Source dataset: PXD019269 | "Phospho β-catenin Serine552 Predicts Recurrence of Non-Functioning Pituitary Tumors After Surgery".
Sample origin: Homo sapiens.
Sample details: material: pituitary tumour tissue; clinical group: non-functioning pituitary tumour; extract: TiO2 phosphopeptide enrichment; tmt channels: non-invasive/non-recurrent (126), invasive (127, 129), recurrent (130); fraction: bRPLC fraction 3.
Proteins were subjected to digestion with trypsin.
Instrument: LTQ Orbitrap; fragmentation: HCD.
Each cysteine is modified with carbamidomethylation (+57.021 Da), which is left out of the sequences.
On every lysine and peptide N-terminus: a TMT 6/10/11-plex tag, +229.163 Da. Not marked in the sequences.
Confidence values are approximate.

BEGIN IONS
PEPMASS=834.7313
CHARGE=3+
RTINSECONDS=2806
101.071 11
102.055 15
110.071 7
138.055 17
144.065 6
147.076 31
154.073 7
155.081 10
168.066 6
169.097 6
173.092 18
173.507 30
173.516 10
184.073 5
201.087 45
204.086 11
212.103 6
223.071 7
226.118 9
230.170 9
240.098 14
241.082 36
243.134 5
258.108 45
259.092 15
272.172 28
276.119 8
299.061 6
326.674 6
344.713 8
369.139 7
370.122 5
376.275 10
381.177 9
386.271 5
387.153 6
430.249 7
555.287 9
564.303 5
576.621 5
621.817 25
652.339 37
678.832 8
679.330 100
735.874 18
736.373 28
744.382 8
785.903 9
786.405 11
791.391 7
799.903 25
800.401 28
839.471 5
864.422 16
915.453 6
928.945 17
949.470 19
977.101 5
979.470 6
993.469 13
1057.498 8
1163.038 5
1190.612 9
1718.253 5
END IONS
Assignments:
- imm. Q, 101.071
- imm. E, 102.055
- y(1), 147.076
- tag ion, 230.170
- y(2)-H2O, 258.108
- y(2)-NH3, 259.092
- y(2), 276.119
- internal QEE-H2O, 369.139
- b(1), 386.271
- internal QEE, 387.153
- b(9)^2, 564.303
- b(10)^2, 621.817
- b(11)^2, 679.330
- b(12)^2, 735.874
- b(12)^2 isotope, 736.373
- b(13)-NH3^2, 791.391
- b(13)^2, 799.903
- b(13)^2 isotope, 800.401
- b(14)^2, 864.422
- b(15)^2, 928.945
- b(16)^2, 993.469
- b(17)^2, 1057.498
Peptide matches: {"RVPGQGSSEDDLQEEEQIEQ": "firm"}
Intensity explained: 48%
Bond coverage: 12 of 19
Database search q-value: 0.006
Protein: Secretogranin-2 (SCG2, P13521)
Location: 526-545
Residues whose order the peaks leave open: V2-E9